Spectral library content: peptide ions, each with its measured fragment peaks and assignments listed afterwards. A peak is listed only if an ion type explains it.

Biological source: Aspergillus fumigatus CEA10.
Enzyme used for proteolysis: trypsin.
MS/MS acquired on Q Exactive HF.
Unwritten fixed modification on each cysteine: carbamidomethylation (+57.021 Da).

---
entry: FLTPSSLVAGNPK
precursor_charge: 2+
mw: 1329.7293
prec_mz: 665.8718
mzs: [120.081,233.165,129.102,261.159,585.334,486.266,969.539,244.166,147.113,215.139,201.123,698.417,872.481,173.128,185.092,171.112,415.229,197.129,130.086,1070.591,199.108,183.114,385.208]
intensities: [100,99,75,44,29,27,27,23,21,20,18,17,16,15,15,13,11,11,10,10,10,9,9]
label: ["immonium F","a2+","y1-H2O+","b2+","y6+","y5+","y10+","y2+","y1+","internal LT","internal SL","y7+","y9+","internal SL-CO","internal PS","internal VA","y4+","internal LT-H2O","y1-NH3+","y11+","internal TP","internal SL-H2O","internal PSSL"]
Probability: 0.99

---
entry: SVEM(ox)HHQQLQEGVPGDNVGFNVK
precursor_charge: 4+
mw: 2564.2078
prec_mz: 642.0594
mzs: [564.315,120.081,130.087,129.102,147.113,270.106,384.150,159.113,319.139,1106.492,315.129,246.181,949.471,993.402,663.383,360.223,1046.512,254.150,507.290,187.107]
intensities: [100,74,74,70,68,49,45,34,27,26,22,21,19,17,17,17,17,17,15,13]
label: ["y5+","immonium F","y1-NH3+","y1-H2O+","y1+","internal PGD","internal PGDN","a2+","internal GFN","b9+","internal QEG","y2+","y9+","b8+","y6+","y3+","y10+","y4++","y4+","b2+"]
Probability: 0.98